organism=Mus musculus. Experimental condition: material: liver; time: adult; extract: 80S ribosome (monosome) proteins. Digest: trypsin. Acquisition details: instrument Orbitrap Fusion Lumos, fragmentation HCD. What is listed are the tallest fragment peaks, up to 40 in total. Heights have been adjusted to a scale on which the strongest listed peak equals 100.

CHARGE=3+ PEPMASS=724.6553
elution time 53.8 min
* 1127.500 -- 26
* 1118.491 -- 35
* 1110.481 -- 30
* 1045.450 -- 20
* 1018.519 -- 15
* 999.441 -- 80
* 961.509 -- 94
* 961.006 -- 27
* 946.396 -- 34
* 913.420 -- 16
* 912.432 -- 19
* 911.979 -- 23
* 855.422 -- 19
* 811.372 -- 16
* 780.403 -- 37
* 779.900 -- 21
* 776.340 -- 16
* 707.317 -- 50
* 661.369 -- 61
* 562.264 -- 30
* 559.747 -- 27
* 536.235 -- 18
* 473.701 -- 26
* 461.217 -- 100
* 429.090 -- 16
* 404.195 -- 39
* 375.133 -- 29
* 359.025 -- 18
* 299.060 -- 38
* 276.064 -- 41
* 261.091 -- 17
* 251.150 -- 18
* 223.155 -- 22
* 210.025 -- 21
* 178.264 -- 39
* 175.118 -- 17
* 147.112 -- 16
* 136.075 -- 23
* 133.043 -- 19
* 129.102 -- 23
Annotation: y8 999.441, b2 276.064, b8 946.396, y9-NH3 1110.481, b3 375.133, y9 1127.500, b8++ 473.701, y1-H2O 129.102, b9 1045.450, a1 133.043, y4 536.235, y6 811.372, y1 147.112
Leading candidate: C(+57.02)DVAKEQDVQSTFQEMEK (fairly confident)
Mods: carbamidomethylation on C1
Molecular formula: C89H142N24O35S2
Mass error: -3.2 ppm
Matched intensity: 31%
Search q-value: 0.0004
Protein match: 3-oxoacyl-[acyl-carrier-protein] reductase (Cbr4, Q91VT4)
Protein positions: 55-72
Organism: Mus musculus
Order not shown by the fragments: C1-D2, A4-D8, S11-T12, F13-Q14, E15-E17